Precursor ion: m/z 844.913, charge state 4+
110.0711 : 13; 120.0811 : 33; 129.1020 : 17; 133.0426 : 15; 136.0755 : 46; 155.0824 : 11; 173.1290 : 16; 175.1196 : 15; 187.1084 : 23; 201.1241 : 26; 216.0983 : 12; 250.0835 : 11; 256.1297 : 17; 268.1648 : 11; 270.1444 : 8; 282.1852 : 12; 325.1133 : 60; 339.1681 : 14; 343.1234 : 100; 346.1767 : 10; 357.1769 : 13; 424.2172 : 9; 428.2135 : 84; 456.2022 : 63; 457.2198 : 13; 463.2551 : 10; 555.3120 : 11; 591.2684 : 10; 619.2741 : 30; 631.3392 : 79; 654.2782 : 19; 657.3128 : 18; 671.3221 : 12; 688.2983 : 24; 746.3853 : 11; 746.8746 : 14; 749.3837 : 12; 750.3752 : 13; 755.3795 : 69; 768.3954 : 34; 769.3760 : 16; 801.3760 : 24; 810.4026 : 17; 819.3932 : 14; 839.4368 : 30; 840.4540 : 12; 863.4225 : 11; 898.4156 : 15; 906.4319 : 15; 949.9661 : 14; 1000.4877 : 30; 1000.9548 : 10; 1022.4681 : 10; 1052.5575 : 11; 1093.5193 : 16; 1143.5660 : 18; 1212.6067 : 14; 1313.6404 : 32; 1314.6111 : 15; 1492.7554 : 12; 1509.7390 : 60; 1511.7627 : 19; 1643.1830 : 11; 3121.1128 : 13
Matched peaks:
y4 463.2551
y6 +PA 631.3392
y7 +H 768.3954
y8 +A 839.4368
y10 +NV 1052.5575
y12 +TC[+57.0215] 1313.6404
y12 2+ 657.3128
y14 +PV 1509.7390
y14 2+ 755.3795
y18 2+ 949.9661
y19 2+ +T 1000.4877
y21 2+ +SV 1093.5193
b4 343.1234
b5 +L 456.2022
b6 +Y 619.2741
b8 +SL 819.3932
b9 +S 906.4319
y1-H2O 129.1020
y7-H2O 750.3752
y14-H2O 2+ 746.3853
y14-NH3 2+ 746.8746
y15-H2O 2+ 810.4026
b4-H2O 325.1133
b7-H2O 688.2983
b8-H2O 801.3760
a5 428.2135
internal SL-CO 173.1290
internal SV 187.1084
internal SL 201.1241
internal SQ 216.0983
internal PAT 270.1444
internal PVTC[+57.0215]NV 671.3221
Imm-H 110.0711
Imm-C(cam) 133.0426
Imm-Y 136.0755
Suggested sequence: [-17.0265]-QSSGLYSLSSVVSVTSSSQPVTC[+57.0215]NVAHPATNTK 90%
Formula: C142H230N40O53S
Precursor neutral mass: 3375.623 Da

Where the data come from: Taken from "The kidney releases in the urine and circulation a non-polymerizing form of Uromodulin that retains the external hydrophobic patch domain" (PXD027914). Sample source (organism): Homo sapiens. Recorded for this sample: material: urine; method: Orbitrap Exploris 480, FAIMS 3 compensation voltages, 180 min gradient. Protein digestion was performed with trypsin. Precursors were fragmented using HCD.